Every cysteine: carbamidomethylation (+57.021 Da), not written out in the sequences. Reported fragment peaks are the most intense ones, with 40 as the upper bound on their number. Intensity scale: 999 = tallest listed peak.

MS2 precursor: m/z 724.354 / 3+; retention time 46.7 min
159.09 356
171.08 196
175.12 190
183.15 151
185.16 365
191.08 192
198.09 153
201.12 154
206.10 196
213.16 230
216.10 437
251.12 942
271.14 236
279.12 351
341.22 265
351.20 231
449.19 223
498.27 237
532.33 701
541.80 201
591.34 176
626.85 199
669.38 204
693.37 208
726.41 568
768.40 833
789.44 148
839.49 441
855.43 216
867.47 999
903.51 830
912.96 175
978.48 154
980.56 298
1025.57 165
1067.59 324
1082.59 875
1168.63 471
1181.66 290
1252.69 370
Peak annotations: 175.12 is y1, 532.33 is y4, 669.38 is y5, 726.41 is y6, 839.49 is y7, 1025.57 is y8, 1082.59 is y9, 541.80 is y9++, 1181.66 is y10, 591.34 is y10++, 1252.69 is y11, 626.85 is y11++, 855.43 is y16++, 912.96 is y17++, 978.48 is y18++, 216.10 is b3, 198.09 is b3-H2O, 341.22 is internal GIAV, 159.09 is Imm-W
Possible identities:
  AGSMDN[+0.9840]GDGIAVGWLGHPIFR - moderate, 80%
  another sequence or form - very low, 20%
Observed mass: 2170.040 Da

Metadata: The sample derives from Nicotiana benthamiana. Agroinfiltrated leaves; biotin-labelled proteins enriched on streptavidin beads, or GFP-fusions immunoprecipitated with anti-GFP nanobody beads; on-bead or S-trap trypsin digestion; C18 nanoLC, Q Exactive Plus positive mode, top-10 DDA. Conditions of this sample: material: leaf; treatment: biotin labelling; time: 2 h; extract: streptavidin enrichment of biotinylated proteins. The enzyme used for digestion was trypsin. Fragmentation | HCD.